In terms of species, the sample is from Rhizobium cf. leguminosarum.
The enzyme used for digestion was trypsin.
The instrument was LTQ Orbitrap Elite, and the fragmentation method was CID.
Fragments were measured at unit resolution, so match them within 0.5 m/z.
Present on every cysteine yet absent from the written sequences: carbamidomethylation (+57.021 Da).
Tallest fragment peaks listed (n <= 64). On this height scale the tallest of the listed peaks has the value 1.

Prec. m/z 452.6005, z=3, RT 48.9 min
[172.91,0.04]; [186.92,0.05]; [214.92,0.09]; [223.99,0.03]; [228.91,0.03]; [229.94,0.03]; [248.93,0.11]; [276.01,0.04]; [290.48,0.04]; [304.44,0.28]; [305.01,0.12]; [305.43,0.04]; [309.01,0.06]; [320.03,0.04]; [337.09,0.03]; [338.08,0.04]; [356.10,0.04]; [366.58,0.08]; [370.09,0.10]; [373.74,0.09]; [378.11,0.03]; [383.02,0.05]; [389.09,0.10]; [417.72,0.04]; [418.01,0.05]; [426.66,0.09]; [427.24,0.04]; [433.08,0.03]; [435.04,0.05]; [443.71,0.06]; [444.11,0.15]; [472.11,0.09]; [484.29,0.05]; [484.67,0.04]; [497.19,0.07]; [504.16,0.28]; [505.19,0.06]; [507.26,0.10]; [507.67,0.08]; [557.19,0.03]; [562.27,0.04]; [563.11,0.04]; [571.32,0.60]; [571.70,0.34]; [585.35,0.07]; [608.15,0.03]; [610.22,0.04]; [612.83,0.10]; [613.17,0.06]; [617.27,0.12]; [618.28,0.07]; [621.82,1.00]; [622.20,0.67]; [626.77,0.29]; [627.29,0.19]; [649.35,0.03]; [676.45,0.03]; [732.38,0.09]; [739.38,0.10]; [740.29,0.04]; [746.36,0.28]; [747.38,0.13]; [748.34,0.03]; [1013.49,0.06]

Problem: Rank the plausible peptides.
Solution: ITKPGLELDLTR, probability 99%

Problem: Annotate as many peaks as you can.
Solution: 214.92 b2 | 248.93 b5^2 | 276.01 y2 | 370.09 b7^2 | 373.74 y6^2 | 389.09 y3 | 426.66 b8^2 | 484.29 b9^2 | 497.19 b5 | 504.16 y4 | 505.19 y4 iso1 | 507.26 y9^2 | 571.32 y10^2 | 610.22 b6 | 612.83 y11-18^2 | 617.27 y5 | 621.82 y11^2 | 739.38 b7 | 740.29 b7 iso1 | 746.36 y6 | 747.38 y6 iso1 | 1013.49 y9

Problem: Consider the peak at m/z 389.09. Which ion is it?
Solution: m/z 389.09 is labelled y3, which refers to the last 3 residues (LTR), charge 1+.